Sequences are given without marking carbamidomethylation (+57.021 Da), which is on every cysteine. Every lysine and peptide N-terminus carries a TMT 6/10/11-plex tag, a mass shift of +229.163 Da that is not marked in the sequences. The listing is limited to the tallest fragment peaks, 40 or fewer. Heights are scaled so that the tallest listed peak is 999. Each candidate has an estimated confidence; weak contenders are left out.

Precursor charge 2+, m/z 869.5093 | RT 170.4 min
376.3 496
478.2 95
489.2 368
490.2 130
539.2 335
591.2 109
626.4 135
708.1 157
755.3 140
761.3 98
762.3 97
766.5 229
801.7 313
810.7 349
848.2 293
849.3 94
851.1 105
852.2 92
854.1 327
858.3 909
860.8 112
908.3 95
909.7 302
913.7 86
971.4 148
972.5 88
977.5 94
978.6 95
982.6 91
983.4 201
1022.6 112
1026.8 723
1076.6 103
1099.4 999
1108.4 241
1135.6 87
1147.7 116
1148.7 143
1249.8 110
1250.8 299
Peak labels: 489.2 y(5); 977.5 y(9); 1147.7 y(11); 478.2 b(2); 591.2 b(3); 761.3 b(5); 1249.8 b(9); 860.8 prec-H2O(2+); 490.2 y(5) 13C
Hits:
1. TFIGIFLIDGVTGR [fairly high, 90%]
PTMs: only the fixed ones; Error: +0.7 ppm; Cleavages seen: 4 of 13; Protein match: ER membrane protein complex subunit 1 (EMC1, Q8N766); Order not shown by the fragments: T1-F2, G4-I5, F6-D9, G10-R14

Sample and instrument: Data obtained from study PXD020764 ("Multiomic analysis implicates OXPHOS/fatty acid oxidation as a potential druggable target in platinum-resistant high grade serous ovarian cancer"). The biological material was derived from Homo sapiens. Experimental condition: material: cells; health: high grade serous ovarian cancer; extract: acetyl-lysine peptide enrichment (acetylome); multiplexed conditions: cell line pairs (platinum-sensitive and resistant), carboplatin 8 h, 24 h or vehicle, plus bridge channel. The sample was digested using trypsin. Peptides were fragmented with CID and the spectra were recorded on Orbitrap Fusion. Expect fragment mass errors of up to 0.5 m/z.